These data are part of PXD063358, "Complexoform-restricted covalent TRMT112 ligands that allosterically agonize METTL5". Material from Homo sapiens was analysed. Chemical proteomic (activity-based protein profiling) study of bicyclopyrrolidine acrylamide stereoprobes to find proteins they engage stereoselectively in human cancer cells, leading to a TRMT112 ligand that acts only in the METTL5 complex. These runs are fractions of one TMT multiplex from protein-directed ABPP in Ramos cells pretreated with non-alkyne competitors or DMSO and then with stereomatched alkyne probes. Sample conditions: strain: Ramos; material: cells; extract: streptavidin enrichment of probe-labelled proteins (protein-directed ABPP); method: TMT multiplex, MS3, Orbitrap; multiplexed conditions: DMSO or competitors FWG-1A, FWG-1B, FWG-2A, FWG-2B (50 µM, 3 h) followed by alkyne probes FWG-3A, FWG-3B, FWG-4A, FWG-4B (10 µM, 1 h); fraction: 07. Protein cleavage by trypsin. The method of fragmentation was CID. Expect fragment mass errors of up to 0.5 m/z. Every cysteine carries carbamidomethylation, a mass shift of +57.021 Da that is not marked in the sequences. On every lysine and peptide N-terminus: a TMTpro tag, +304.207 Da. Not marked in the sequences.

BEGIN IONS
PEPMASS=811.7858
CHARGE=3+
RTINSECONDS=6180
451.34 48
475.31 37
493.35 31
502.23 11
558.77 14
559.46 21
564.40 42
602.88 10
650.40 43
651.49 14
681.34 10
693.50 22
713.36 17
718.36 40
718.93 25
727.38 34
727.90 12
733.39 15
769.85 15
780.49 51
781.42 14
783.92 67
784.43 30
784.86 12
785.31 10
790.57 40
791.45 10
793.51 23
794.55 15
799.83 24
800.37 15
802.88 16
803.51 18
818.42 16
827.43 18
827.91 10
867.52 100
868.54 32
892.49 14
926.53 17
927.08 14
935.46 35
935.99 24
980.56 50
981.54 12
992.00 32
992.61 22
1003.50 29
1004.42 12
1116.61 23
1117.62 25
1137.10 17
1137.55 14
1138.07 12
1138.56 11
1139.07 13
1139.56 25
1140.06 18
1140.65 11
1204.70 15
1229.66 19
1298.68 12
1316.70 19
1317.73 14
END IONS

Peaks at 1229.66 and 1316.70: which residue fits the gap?
The step is 87.04; serine (S) has residue mass 87.03 and matches it.

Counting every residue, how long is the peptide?
17 residues in total.

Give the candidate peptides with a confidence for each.
SEEPAGQILSHLSSELK 99%

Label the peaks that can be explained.
451.34 → y1
564.40 → y2
693.50 → y3
780.49 → y4
867.52 → y5
980.56 → y6
1117.62 → y7
1204.70 → y8
602.88 → y8^2
892.49 → y14^2
818.42 → b5
1003.50 → b7
1116.61 → b8
558.77 → b8^2
1229.66 → b9
1316.70 → b10
727.38 → b11^2
783.92 → b12^2
827.43 → b13^2
935.46 → b15^2
992.00 → b16^2
800.37 → b5-H2O
1298.68 → b10-H2O
718.36 → b11-H2O^2
926.53 → b15-H2O^2
493.35 → a2
781.42 → y4+i
868.54 → y5+i
981.54 → y6+i
1004.42 → b7+i

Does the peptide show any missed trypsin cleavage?
No, none.

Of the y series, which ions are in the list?
y1, y2, y3, y4, y5, y6, y7, y8 and y14.

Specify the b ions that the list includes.
b5, b7, b8, b9, b10, b11, b12, b13, b15 and b16.

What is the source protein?
Serine/arginine repetitive matrix protein 2 (SRRM2, Q9UQ35), residues 1245 to 1261.